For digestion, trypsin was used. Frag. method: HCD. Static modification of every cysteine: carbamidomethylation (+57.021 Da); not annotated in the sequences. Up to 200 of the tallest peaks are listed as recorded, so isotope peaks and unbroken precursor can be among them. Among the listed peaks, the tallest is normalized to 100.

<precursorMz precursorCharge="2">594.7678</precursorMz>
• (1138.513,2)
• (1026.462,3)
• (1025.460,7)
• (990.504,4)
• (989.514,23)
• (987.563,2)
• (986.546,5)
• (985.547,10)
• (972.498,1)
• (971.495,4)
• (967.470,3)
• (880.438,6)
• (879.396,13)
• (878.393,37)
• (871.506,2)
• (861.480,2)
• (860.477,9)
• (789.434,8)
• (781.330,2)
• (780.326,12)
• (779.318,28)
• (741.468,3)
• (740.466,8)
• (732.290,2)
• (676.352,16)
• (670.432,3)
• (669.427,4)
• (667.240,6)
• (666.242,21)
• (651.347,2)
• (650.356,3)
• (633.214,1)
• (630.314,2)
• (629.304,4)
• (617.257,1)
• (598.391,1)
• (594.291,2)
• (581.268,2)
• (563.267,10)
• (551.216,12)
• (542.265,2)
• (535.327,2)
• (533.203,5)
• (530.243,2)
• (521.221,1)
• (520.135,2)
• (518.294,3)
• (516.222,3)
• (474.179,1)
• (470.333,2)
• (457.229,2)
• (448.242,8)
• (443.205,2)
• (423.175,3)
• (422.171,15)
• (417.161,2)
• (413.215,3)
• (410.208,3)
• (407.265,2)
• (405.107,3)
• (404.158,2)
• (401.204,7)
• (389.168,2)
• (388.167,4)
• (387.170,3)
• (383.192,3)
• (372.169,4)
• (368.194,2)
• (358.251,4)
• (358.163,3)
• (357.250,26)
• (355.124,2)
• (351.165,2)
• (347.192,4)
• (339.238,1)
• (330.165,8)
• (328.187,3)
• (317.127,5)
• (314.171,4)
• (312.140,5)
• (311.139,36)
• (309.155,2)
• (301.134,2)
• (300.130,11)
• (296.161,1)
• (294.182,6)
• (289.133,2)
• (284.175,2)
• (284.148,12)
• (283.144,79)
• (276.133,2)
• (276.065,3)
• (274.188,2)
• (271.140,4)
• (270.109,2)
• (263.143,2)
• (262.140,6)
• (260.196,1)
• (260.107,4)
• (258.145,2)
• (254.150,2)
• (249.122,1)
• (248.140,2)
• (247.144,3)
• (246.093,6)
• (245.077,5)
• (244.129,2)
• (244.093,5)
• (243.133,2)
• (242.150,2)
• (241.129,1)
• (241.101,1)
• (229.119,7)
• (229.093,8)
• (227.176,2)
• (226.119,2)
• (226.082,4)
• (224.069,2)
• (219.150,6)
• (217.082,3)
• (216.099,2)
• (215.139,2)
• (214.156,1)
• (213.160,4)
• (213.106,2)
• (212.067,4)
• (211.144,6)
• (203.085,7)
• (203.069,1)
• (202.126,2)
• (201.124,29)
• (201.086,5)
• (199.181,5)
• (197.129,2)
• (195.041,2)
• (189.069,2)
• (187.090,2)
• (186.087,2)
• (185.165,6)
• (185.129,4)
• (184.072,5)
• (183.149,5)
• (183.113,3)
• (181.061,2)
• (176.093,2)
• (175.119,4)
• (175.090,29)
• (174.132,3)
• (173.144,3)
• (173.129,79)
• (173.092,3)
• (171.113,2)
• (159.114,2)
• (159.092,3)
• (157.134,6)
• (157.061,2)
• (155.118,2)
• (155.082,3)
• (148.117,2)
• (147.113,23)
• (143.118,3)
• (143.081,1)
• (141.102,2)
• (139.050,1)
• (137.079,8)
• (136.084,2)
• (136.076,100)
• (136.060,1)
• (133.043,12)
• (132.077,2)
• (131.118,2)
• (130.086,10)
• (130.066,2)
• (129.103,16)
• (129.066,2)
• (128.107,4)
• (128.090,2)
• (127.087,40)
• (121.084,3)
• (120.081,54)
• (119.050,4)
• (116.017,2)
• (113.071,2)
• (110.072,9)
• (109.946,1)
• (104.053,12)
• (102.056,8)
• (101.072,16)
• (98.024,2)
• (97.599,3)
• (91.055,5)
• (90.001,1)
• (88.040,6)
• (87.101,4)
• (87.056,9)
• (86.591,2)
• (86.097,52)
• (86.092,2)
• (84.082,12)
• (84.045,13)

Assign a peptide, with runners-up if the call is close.
YFVLDECDK, 0.99

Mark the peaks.
136.076 → imm(Y)
283.144 → a2
120.081 → imm(F)
86.097 → imm(L/I)
878.393 → y7
311.139 → b2
779.318 → y6
147.113 → y1
666.242 → y5
129.103 → y1-H2O
422.171 → y3
879.396 → y7+i
84.045 → imm(E-H2O)
284.148 → a2+i
84.082 → imm(K-NH3)
551.216 → y4
780.326 → y6+i
133.043 → imm(C(cam))
130.086 → y1-NH3
102.056 → imm(E)
137.079 → imm(Y)+i
229.119 → internal-LD
1025.460 → y8
219.150 → internal-FV-CO
667.240 → y5+i
185.165 → internal-VL-CO
262.140 → y2
88.040 → imm(D)
312.140 → b2+i
245.077 → internal-DE
533.203 → y4-H2O
213.160 → internal-VL
87.101 → imm(L/I)+i
410.208 → b3
121.084 → imm(F)+i
358.163 → internal-LDE
328.187 → internal-VLD
276.065 → internal-CD
405.107 → internal-DEC
247.144 → internal-FV
423.175 → y3+i
217.082 → internal-DE-CO
1026.462 → y8+i
244.129 → y2-H2O
457.229 → internal-VLDE
148.117 → y1+i
520.135 → internal-DECD
781.330 → y6+2i
404.158 → y3-H2O
263.143 → y2+i
Apparently also in the isolation window: TVEAILDTAEK/2 at m/z 595.32, with b2 201.124, b3 330.165, y3 347.192, b4 401.204, y4 448.242, y5 563.267, y6 676.352, y7 789.434, y8 860.477, y9 989.514